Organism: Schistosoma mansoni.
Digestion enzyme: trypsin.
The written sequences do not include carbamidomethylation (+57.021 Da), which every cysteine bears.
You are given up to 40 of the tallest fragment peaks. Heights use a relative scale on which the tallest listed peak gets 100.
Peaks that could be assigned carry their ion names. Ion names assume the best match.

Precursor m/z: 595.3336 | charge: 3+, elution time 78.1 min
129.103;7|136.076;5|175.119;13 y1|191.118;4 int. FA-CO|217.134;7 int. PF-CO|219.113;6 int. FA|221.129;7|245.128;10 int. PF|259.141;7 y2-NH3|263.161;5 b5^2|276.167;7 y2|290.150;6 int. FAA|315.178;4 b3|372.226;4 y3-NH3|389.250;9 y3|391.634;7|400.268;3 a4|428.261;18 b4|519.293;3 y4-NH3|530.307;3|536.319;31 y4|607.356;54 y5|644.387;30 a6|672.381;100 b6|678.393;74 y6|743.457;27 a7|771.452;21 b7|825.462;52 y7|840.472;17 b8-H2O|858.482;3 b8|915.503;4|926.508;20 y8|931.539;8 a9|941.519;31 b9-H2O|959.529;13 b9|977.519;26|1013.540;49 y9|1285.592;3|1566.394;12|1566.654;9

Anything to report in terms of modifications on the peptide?
Negative.

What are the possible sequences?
{"GRTIPFVSTFAAFLTR": 0.99}

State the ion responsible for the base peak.
Ion b6 is the peak at m/z 672.381: the first 6 residues (GRTIPF), charge 1+.